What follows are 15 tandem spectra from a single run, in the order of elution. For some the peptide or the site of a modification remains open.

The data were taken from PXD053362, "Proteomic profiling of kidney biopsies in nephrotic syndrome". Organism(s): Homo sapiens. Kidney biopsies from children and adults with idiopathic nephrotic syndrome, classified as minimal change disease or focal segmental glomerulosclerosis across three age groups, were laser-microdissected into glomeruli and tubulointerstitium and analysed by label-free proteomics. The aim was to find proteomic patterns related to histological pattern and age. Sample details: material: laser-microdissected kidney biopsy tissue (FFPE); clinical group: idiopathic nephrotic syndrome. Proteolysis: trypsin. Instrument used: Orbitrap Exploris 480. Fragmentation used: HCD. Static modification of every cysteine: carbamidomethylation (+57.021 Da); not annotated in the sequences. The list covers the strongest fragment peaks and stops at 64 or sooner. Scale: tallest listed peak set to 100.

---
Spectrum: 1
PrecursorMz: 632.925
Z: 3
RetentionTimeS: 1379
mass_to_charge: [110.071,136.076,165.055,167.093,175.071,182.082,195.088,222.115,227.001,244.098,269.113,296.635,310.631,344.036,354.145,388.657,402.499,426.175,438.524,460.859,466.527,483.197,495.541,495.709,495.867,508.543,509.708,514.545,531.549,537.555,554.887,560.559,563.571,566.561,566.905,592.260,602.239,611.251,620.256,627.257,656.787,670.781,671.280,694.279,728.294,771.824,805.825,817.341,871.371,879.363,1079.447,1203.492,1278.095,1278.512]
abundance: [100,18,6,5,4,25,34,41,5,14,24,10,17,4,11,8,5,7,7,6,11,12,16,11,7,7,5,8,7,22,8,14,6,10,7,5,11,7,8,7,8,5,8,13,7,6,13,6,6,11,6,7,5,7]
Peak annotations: 110.07 -> Imm-H, 136.08 -> Imm-Y, 167.09 -> a2, 175.07 -> internal SS, 182.08 -> y1, 195.09 -> b2, 269.11 -> y2, 310.63 -> b7(2+), 354.15 -> b8(2+), 388.66 -> b9-18(2+), 426.18 -> b5, 483.20 -> b6, 509.71 -> b11(2+), 592.26 -> a7, 620.26 -> b7, 627.26 -> precursor-17(3+), 670.78 -> b14(2+), 671.28 -> b14(2+) M+1, 694.28 -> y7, 805.83 -> b18-18(2+), 879.36 -> y9, 1203.49 -> b13
First choice: HGSGSGHSSSHGQHGSGSSY (almost certain)
Elemental formula: C74H105N29O31; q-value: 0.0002; Cleavage: one end was not made by the enzyme

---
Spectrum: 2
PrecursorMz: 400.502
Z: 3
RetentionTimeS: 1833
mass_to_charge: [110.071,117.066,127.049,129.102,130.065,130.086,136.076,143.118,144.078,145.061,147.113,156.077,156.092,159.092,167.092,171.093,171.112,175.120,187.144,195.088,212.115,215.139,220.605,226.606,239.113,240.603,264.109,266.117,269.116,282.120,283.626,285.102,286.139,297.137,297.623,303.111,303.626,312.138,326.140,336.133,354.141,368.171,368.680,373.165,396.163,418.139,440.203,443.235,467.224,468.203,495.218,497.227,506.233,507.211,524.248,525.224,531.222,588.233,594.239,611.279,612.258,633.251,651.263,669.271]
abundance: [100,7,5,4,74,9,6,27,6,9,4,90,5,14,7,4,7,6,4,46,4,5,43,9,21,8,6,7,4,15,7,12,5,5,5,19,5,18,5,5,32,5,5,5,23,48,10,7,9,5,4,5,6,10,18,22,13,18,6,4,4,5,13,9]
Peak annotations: 110.07 -> Imm-H, 117.07 -> internal GS-28, 127.05 -> internal GS-18, 143.12 -> internal GL-28, 145.06 -> internal GS, 156.08 -> y1, 159.09 -> Imm-W, 167.09 -> a2, 171.11 -> internal GL, 195.09 -> b2, 239.11 -> y2-64, 264.11 -> b3-18, 266.12 -> y4(2+), 282.12 -> b3, 285.10 -> y2-18, 286.14 -> internal GLD, 297.62 -> b6-18(2+), 303.11 -> y2, 326.14 -> b7-18(2+), 354.14 -> y3-64, 418.14 -> y3, 440.20 -> a4, 467.22 -> y4-64, 468.20 -> b4, 497.23 -> a5, 507.21 -> b5-18, 524.25 -> y5-64, 525.22 -> b5, 531.22 -> y4, 588.23 -> y5, 594.24 -> b6-18, 611.28 -> y6-64, 612.26 -> b6, 651.26 -> b7-18, 669.27 -> b7
First choice: HGSWGSGLDM(ox)H (almost certain)
Elemental formula: C50H70N16O17S; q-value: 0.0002; Cleavage: one end was not made by the enzyme

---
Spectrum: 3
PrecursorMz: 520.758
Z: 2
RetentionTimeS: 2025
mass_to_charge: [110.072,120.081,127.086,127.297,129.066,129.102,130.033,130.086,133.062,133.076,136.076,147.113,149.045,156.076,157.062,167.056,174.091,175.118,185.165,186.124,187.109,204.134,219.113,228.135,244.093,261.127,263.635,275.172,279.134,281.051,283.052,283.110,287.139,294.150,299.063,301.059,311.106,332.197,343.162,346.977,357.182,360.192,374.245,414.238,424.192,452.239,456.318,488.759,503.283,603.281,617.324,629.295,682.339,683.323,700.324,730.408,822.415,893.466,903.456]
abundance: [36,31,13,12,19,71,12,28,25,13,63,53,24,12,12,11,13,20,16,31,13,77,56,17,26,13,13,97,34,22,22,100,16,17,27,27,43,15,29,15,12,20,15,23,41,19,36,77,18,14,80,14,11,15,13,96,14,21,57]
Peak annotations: 129.07 -> internal AG, 129.10 -> y1-18, 130.09 -> y1-17, 136.08 -> Imm-Y, 147.11 -> y1, 186.12 -> y2-18, 187.11 -> y2-17, 204.13 -> y2, 228.14 -> internal LN, 244.09 -> internal NE, 275.17 -> y3, 283.11 -> a2, 311.11 -> b2, 343.16 -> internal NEV, 360.19 -> b3-64, 374.25 -> y4, 424.19 -> b3, 488.76 -> precursor-64(2+), 503.28 -> y5, 603.28 -> b5-64, 617.32 -> y6, 730.41 -> y7, 893.47 -> y8
First choice: M(ox)YLNEVAGK (almost certain)
Elemental formula: C45H73N11O15S; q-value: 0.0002; Cleavage: one end was not made by the enzyme

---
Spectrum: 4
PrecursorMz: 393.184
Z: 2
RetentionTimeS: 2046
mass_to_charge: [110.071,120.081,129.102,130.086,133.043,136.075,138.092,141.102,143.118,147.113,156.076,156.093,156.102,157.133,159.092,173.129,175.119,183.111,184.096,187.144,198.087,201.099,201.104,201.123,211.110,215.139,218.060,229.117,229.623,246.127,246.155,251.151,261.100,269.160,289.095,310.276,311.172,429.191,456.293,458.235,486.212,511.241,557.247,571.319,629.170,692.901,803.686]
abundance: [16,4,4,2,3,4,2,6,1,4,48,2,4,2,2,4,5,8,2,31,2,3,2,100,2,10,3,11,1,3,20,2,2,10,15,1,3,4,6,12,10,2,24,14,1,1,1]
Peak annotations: 110.07 -> Imm-H, 133.04 -> Imm-C(cam), 156.08 -> y1, 201.12 -> a2, 211.11 -> b2-18, 218.06 -> internal GC, 229.12 -> b2, 251.15 -> y2-18, 269.16 -> y2, 289.10 -> internal AGC, 429.19 -> y3, 486.21 -> y4, 557.25 -> y5
First choice: DLAGCIH (almost certain)
Elemental formula: C32H52N10O11S; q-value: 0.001; Cleavage: one end was not made by the enzyme

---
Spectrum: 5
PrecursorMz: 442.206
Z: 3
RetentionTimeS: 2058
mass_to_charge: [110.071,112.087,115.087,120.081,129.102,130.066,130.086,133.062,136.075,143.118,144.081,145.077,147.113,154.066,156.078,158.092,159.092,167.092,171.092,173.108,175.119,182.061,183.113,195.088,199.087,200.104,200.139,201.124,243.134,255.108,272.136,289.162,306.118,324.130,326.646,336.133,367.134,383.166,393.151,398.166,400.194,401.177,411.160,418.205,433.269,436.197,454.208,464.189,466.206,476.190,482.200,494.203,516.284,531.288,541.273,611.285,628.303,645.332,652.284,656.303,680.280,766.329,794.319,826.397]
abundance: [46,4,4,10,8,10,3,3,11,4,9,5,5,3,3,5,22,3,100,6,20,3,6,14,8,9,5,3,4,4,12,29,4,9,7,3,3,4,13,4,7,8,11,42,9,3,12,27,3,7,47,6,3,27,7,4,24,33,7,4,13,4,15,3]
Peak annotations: 110.07 -> Imm-H, 112.09 -> Imm-R-17, 158.09 -> y1-17, 159.09 -> Imm-W, 167.09 -> a2, 175.12 -> y1, 195.09 -> b2, 243.13 -> internal LE, 272.14 -> y2-17, 289.16 -> y2, 306.12 -> b3-18, 324.13 -> b3, 383.17 -> a4, 393.15 -> b4-18, 400.19 -> y3-18, 401.18 -> y3-17, 411.16 -> b4, 418.21 -> y3, 454.21 -> b8(2+), 466.21 -> a5, 476.19 -> b5-18, 494.20 -> b5, 531.29 -> y4, 628.30 -> y5-17, 645.33 -> y5, 652.28 -> a6, 680.28 -> b6, 766.33 -> a7, 794.32 -> b7
First choice: HGEST(-h2o)WNLENR (more likely than not); HGES(-h2o)TWNLENR (less likely)

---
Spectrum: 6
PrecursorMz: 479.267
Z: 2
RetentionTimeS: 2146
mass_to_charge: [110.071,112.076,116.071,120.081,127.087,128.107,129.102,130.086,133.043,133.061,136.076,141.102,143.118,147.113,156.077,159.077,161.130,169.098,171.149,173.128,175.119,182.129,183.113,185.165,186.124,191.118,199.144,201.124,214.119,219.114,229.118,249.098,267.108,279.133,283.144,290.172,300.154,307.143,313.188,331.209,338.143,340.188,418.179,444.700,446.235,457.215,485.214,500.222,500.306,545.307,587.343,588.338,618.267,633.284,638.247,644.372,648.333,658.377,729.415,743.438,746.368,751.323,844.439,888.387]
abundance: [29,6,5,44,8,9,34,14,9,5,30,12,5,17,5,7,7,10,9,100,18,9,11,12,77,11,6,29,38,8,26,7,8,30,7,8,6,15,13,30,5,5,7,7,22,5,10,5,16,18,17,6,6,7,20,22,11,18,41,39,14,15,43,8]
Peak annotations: 129.10 -> y1-18, 130.09 -> y1-17, 147.11 -> y1, 201.12 -> a2, 229.12 -> b2, 290.17 -> y2, 300.15 -> b3, 500.31 -> y4, 587.34 -> y5, 658.38 -> y6, 729.42 -> y7, 844.44 -> y8
First choice: IDAASPLE(me)K (highly likely)
Elemental formula: C42H72N10O15; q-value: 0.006

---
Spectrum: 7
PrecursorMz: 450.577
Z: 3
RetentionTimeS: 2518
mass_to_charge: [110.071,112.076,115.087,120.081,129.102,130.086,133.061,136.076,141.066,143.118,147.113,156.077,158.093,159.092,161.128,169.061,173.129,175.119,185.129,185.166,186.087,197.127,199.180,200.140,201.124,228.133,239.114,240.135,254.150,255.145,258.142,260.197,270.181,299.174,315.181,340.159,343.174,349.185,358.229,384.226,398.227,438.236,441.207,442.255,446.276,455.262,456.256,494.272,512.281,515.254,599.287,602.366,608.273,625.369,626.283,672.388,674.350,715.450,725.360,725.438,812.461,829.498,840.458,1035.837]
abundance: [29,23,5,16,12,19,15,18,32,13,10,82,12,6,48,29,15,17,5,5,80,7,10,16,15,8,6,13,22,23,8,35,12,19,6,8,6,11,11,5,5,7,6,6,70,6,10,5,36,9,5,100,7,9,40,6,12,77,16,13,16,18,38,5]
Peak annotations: 110.07 -> Imm-H, 156.08 -> y1, 228.13 -> y4(2+), 240.14 -> internal LGS-18, 255.15 -> y2, 258.14 -> internal LGS, 270.18 -> internal VLG, 340.16 -> b3, 441.21 -> b4, 455.26 -> y4, 494.27 -> y5-18, 512.28 -> y5, 608.27 -> b6-18, 625.37 -> y6, 626.28 -> b6, 725.36 -> b7
First choice: TTHTGQVLGSLVH (almost certain)
Elemental formula: C58H96N18O19; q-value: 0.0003; Cleavage: one end was not made by the enzyme

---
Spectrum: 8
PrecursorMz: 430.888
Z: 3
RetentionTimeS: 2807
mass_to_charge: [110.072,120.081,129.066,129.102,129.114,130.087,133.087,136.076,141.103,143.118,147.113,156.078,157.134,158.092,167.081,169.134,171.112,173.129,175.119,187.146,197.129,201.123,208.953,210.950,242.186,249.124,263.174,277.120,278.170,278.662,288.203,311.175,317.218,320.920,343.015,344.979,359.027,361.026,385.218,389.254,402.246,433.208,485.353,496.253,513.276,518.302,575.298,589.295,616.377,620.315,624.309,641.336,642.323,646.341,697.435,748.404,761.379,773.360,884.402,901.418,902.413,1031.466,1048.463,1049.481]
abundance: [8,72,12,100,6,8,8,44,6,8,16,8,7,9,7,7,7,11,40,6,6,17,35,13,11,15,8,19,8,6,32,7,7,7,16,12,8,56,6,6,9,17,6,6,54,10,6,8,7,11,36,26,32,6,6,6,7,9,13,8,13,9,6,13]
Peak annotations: 120.08 -> Imm-F, 129.11 -> Imm-R, 158.09 -> y1-17, 175.12 -> y1, 242.19 -> b2, 288.20 -> y2, 385.22 -> y3-17, 389.25 -> b3, 402.25 -> y3, 496.25 -> y4-17, 513.28 -> y4, 518.30 -> b4, 589.30 -> y9(2+), 624.31 -> y5-18, 642.32 -> y5, 773.36 -> y6, 884.40 -> y7-18, 902.41 -> y7, 1031.47 -> y8-18, 1049.48 -> y8
First choice: IKFEMEQ(-nh3)NLR (more likely than not); IKFEMEQN(-nh3)LR (less likely)

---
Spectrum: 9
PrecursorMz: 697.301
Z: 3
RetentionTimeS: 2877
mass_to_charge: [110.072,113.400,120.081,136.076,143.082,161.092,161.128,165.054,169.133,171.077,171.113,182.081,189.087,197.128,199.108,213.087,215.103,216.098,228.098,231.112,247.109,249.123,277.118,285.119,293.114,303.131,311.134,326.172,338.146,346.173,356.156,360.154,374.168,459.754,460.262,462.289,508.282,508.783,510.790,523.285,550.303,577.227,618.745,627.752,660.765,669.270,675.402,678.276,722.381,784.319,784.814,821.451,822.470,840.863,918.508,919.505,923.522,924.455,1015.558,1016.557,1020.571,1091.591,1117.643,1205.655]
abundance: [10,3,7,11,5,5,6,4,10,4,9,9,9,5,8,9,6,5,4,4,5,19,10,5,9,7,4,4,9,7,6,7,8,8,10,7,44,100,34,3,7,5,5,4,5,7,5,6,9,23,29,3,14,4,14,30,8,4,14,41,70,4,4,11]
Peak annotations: 110.07 -> Imm-H, 136.08 -> Imm-Y, 182.08 -> y1, 293.11 -> y2-18, 523.29 -> y4, 577.23 -> b10(2+), 618.75 -> b11-18(2+), 627.75 -> b11(2+), 669.27 -> b12-18(2+), 678.28 -> b12(2+), 784.32 -> b14(2+), 784.81 -> b14(2+) M+1, 840.86 -> b15(2+)
First choice: HGEGGHYHYDTTPDIVEY (more likely than not)

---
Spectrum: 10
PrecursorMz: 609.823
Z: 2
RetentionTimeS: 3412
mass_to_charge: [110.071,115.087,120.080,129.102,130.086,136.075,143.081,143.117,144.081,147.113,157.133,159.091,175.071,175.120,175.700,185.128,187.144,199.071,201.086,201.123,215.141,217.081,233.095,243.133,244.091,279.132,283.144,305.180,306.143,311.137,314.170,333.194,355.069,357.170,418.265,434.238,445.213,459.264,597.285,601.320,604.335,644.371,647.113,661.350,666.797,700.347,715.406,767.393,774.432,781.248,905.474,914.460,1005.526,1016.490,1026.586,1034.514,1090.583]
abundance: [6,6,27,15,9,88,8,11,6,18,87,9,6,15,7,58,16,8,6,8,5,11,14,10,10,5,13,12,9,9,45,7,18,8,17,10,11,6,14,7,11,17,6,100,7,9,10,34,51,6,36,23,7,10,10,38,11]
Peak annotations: none made
First choice: unknown

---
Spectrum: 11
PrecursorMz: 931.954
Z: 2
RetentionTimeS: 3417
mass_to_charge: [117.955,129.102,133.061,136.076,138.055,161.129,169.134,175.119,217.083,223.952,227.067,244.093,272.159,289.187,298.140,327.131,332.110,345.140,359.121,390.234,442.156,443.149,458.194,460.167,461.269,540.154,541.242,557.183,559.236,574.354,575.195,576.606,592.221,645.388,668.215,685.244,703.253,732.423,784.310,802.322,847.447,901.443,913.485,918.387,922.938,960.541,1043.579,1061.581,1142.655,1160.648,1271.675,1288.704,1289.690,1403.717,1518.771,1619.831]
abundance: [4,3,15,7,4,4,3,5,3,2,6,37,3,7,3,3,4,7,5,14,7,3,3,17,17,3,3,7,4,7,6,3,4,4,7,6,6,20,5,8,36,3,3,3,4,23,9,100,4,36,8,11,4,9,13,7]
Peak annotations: none made
First choice: unidentified

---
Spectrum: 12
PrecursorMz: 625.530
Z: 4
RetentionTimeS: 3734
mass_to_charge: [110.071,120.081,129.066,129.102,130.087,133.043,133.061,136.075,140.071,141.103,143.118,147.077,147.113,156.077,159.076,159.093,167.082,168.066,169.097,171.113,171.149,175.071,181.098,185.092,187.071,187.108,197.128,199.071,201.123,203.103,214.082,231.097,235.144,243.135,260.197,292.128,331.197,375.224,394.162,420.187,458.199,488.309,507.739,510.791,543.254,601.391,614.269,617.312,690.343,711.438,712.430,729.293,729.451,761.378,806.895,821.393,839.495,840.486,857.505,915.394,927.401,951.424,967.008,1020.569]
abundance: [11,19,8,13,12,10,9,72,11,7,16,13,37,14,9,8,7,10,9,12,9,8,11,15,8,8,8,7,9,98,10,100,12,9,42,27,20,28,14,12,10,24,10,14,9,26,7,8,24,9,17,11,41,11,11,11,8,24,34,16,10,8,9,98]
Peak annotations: 110.07 -> Imm-H, 120.08 -> Imm-F, 133.04 -> Imm-C(cam), 156.08 -> y1, 458.20 -> y8(2+), 507.74 -> y9(2+), 543.25 -> y10(2+), 614.27 -> y5, 729.29 -> y6, 915.39 -> y8, 927.40 -> b8
First choice: ANEFHDVNCEVVAVSVDSHFSH (highly likely)
Elemental formula: C107H155N31O37S; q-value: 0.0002; Cleavage: one end was not made by the enzyme

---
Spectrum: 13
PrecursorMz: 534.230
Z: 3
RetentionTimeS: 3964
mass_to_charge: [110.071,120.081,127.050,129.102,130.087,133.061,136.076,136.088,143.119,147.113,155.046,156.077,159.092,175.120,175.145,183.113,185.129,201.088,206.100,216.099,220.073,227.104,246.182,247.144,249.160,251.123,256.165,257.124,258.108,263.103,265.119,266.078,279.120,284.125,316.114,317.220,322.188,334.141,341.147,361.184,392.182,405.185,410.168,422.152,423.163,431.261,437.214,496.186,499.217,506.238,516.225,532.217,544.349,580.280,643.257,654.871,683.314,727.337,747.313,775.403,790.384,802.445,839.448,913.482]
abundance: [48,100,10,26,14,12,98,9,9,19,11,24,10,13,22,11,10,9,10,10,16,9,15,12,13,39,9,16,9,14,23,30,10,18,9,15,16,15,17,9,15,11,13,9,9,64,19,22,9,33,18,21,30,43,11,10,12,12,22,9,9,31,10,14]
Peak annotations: 110.07 -> Imm-H, 120.08 -> Imm-F, 156.08 -> y1, 251.12 -> a2, 257.12 -> y2, 279.12 -> b2, 316.11 -> internal DAE, 334.14 -> internal FDA, 532.22 -> y4, 643.26 -> y5-17, 683.31 -> y6-64, 747.31 -> y6
First choice: MFFDAELSQM(ox)QTH (more likely than not)

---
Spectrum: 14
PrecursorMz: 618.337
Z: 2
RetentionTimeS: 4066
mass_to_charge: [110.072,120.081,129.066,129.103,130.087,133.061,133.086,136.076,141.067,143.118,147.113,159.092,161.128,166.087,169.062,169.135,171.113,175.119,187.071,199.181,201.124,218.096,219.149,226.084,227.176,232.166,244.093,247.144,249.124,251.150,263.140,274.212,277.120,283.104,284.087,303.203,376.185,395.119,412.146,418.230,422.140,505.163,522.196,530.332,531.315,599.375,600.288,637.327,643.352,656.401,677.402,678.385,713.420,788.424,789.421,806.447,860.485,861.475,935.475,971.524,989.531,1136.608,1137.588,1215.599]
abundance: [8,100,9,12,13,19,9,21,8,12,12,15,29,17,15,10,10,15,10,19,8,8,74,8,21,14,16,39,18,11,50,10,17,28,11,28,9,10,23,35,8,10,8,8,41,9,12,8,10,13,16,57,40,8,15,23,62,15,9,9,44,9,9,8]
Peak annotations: 120.08 -> Imm-F, 129.10 -> y1-18, 130.09 -> y1-17, 147.11 -> y1, 219.15 -> a2, 247.14 -> b2, 376.19 -> b3, 599.38 -> y5, 656.40 -> y6, 713.42 -> y7, 860.49 -> y8, 971.52 -> y9-18, 989.53 -> y9, 1136.61 -> y10
First choice: VFEFGGPE(me)VLK (about even); VFEFGGPEVLK(me) (less likely)

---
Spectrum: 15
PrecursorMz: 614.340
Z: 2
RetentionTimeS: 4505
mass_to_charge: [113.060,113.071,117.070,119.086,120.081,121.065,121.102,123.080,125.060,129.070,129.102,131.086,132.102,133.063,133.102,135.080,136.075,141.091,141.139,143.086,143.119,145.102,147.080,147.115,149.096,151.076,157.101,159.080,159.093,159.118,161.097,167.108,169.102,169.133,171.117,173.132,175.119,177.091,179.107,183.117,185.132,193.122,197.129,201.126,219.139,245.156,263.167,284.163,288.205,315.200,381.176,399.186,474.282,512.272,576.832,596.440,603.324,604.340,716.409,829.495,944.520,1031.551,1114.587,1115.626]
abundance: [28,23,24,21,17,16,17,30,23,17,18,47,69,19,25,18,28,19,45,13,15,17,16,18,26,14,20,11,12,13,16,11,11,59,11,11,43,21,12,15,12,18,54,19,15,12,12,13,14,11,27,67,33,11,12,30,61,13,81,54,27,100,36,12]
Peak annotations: 159.09 -> Imm-W, 175.12 -> y1, 201.13 -> b2, 284.16 -> a3, 381.18 -> b4-18, 399.19 -> b4, 474.28 -> y3, 512.27 -> b5, 603.32 -> y4, 716.41 -> y5, 829.50 -> y6, 1114.59 -> y9
First choice: LSQ(-nh3)SLLELWR (more likely than not)